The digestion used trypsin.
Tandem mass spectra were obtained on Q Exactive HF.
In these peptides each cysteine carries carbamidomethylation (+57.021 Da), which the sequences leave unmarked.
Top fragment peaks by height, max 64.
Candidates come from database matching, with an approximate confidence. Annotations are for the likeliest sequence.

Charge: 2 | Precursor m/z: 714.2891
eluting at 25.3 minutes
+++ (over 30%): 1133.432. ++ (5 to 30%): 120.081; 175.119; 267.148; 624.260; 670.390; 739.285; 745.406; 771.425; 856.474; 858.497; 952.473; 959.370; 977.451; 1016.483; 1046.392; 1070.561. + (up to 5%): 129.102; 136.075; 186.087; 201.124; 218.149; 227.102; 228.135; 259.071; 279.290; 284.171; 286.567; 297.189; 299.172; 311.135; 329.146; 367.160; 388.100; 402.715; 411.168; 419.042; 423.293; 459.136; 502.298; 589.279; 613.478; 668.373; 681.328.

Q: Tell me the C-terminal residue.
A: Arginine [R].

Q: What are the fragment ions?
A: 175.119: y1, 624.260: y5, 739.285: y6, 959.370: y8, 1046.392: y9, 1133.432: y10, 267.148: a2, 120.081: F immonium, 136.075: Y immonium

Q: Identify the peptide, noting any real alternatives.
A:
#1 FFSSGYDCSMAR, confident, 99%

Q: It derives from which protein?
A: Pherophorin domain-containing protein (CHLRE_02g095150v5, A0A2K3E1Y4), residues 377 to 388.

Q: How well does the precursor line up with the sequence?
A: Expected m/z 714.2896; deviation -0.6 ppm.

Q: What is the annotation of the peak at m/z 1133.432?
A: m/z 1133.432 represents y10, namely the last 10 residues (SSGYDCSMAR), charge 1+.

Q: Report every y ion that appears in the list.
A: y1, y5, y6, y8, y9 and y10.